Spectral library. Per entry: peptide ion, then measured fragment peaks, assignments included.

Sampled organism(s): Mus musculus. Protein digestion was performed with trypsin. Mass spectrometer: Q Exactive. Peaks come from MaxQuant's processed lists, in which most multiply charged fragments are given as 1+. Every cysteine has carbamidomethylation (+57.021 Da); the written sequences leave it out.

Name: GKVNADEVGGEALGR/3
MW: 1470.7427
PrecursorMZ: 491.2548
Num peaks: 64
110.0717 13
115.0506 10
120.0810 44
129.1024 64
130.0652 23
130.0866 17
132.0809 12
136.0758 48
147.1129 31
158.0928 10 y1-NH3
159.0766 7
161.0739 9
173.0923 7
175.1191 30 y1
183.1129 7
183.1489 7
186.0875 11
186.1238 12 b2
187.0712 14
187.0872 7
189.0694 6
203.0660 6
203.1178 21
204.1347 7
216.1131 12
216.1350 7
232.1403 30 y2
244.1085 8
249.1595 22
251.1222 13
260.1970 32
261.1560 7
277.1551 7
301.1136 9 internal NAD
315.1297 7 internal GGEA
345.2245 27 y3
347.1687 8
379.2087 12
392.1572 8
416.2611 56 y4
494.2344 11
533.2688 7
545.3052 15 y5
565.2381 9
585.2982 11 b6
602.3245 25 y6
608.3204 8
636.2759 8
659.3472 100 y7
665.2626 9
673.3222 15
685.3245 28
703.3146 7
704.4398 22
714.3405 35 b7
721.3942 9
723.3697 7
731.3320 10
737.3307 18
794.4035 7
834.3757 15
867.5070 17
897.4207 8
963.4316 7
Estimated confidence: 99%

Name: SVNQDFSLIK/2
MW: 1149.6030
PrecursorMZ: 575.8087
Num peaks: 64
110.0717 22
114.0917 7
120.0810 22 F immonium
129.1024 50 y1-H2O
130.0654 9
130.0864 17 y1-NH3
132.0772 9
133.0609 6
136.0758 26
141.1024 4
147.1128 33 y1
155.1178 4
159.0912 13
159.1128 100 a2
169.0974 4 b2-H2O
173.1281 12
174.1599 11
175.0872 9
175.1191 6
182.1288 8
183.1134 13
183.1489 5
185.1651 5
187.1075 19 b2
188.0709 15
199.1808 10
200.1399 12
201.1235 9
205.0971 9
213.0873 4
214.2239 10
215.2902 6
215.3122 8
221.0924 15
221.1282 25
226.0826 5
228.1340 4
230.1501 4
243.1096 8
244.1652 4
246.1242 4
249.1233 4
260.1975 16 y2
274.1178 4
292.1290 8
303.1445 14
308.1247 12
337.1504 7
358.1373 5 internal NQD
373.2814 5 y3
428.2516 9
460.3136 8 y4
557.2825 4
607.3843 9 y5
610.2618 4
622.3271 4
722.4072 11 y6
724.3019 5
850.4611 5 y7
902.5267 10
924.4155 5
947.4783 5 y8-NH3
964.5103 17 y8
1150.6224 18
Estimated confidence: 99%

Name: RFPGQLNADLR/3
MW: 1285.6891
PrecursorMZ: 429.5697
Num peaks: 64
110.0717 5
120.0810 9 F immonium
129.0662 8
129.1024 32
130.0865 14
132.0809 7
136.0758 28
147.1129 23
158.0926 7 y1-NH3
173.1284 8
175.1190 24 y1
183.1493 6
186.0872 5
187.1441 6
197.1286 11
199.1806 100
201.1208 10 b3++
214.4410 7
215.1393 12
226.1188 7
227.1755 32
243.1347 10
244.1300 5
246.1237 8
261.1556 11
262.1383 10
271.1742 9 y2-NH3
276.1819 9 a2
283.1409 6 internal PGQ
288.2030 97 y2
304.1768 34 b2
353.1807 5
354.1076 6
356.2211 7
359.0283 8
384.2018 7 b3-NH3
389.2144 14
390.1980 18
403.2299 13 y3
458.2512 45 b4
474.2664 16 y4
475.2774 37
502.2990 14
503.2867 26
547.2979 5
554.2565 6
558.3145 27 a5
571.2812 14 y5-NH3
586.3092 68 b5
588.3099 44 y5
599.2797 11
613.3286 9
614.3151 18
631.3412 31
632.3269 50
643.3914 9
671.3973 9 a6
673.3671 6
684.3635 5 y6-NH3
699.3924 6 b6
701.3949 15 y6
744.4252 12
745.4113 24
857.5139 72
Estimated confidence: 99%

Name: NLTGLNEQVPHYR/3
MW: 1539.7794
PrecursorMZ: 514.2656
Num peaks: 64
110.0717 24 H immonium
120.0811 39
129.0660 8
129.1025 56
130.0653 11
130.0865 16
132.0809 8
136.0759 37 Y immonium
141.1025 8
143.1179 13
147.1129 24
155.1178 18
159.0771 7
159.0916 44
170.0601 8
171.0770 7
171.1125 9
173.1286 18
175.1191 36 y1
183.1129 22
183.1493 7
187.0879 6
187.1075 43
200.1394 65 a2
201.1237 8
211.1072 7 b2-NH3
214.7813 10
217.0818 8
228.1346 16 b2
234.1240 44
235.1183 9
240.1336 12
242.1507 6
244.1657 13
246.1234 11
249.1712 41
258.1455 11
274.1193 13
277.1658 20
282.1409 11
286.6516 7 y4++
299.1707 8
338.1820 8 y2
341.2191 39
372.1497 6 internal NEQ
386.2047 11 b4
458.2251 12
463.2470 8
475.2423 7 y3
496.2770 13
555.2684 8 y4-NH3
566.2942 9
572.2939 100 y4
578.2684 11
623.3508 21
752.3707 20
799.4217 20 y6
812.3694 9
928.4625 12 y7
968.6196 9
1042.5074 12 y8
1308.7158 8
1325.7446 53
1340.7172 15
Estimated confidence: 99%

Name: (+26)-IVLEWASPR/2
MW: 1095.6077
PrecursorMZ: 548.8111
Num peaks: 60
112.1125 12 a1
114.1281 1
120.0811 5
129.1025 2
130.0653 2
133.0860 3
136.0758 2
140.1436 2
143.0706 1
147.1133 1
158.0925 1 y1-NH3
159.0917 6 W immonium
166.0862 4
173.1291 2
175.1190 4 y1
183.1857 12
188.0708 2
201.1235 2
205.0985 1
211.1805 100 a2
212.1398 1
214.1689 3
215.1393 2 internal LE-CO
239.1754 46 b2
243.1340 3 internal LE
255.1452 12 y2-NH3
272.1719 6 y2
279.1241 1
342.1774 4 y3-NH3
352.2598 7 b3
359.2042 6 y3
370.1723 2
383.2220 1
401.2358 1
411.2161 4
412.2316 1 y4-H2O
429.2250 7
430.2414 11 y4
439.2108 3
445.2204 1
447.2370 1
457.2213 7
467.2044 2
475.2331 4
481.3018 3 b4
485.2119 2
503.2251 2
521.2396 1
587.2834 1
599.2941 1 y5-NH3
616.3202 31 y5
727.3503 3 y6-H2O
734.3840 3
745.3622 27 y6
822.4194 1
828.4329 1
840.4378 2 y7-H2O
841.4245 1 y7-NH3
858.4468 88 y7
957.5171 2 y8
Estimated confidence: 85%

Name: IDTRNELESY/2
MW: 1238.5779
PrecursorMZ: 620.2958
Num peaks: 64
110.0710 5
119.0488 4
120.0809 11
129.1023 22
130.0857 6
136.0758 53 Y immonium
147.1124 8
149.0747 14
165.0546 28
171.0754 4
173.1274 5
175.1192 13
182.0813 100 y1
183.1117 4
189.0855 4 internal DT-CO
199.0701 6 internal DT-H2O
201.1236 10 a2
211.1067 4 b2-H2O
212.1017 4
214.6467 7
214.6730 15
215.1376 4 internal EL-CO
217.0808 4 internal DT
223.1075 20
226.1169 4
228.1342 9
229.1183 10 b2
237.1211 4
243.0780 5
243.1329 4 internal EL
244.1637 4
251.1019 9 y2-H2O
260.1067 7
261.1543 7
269.1131 71 y2
362.1311 5
374.2372 4
418.2077 13
489.2596 5
501.2422 13 internal TRNE
588.3320 15
614.3238 13
616.2591 5
701.3497 6
712.3195 4 b6-NH3
715.3733 10
729.3522 41 b6
743.3694 27
799.4430 4
812.3752 4
814.4339 9
830.3924 6
842.4341 16 b7
843.4239 6
858.3835 7
943.4838 11 a8
944.4684 4
971.4788 42 b8
981.4709 6
1011.4673 5 y8
1013.5753 5
1040.4933 5 b9-H2O
1058.4933 8
1239.6267 88
Estimated confidence: 99%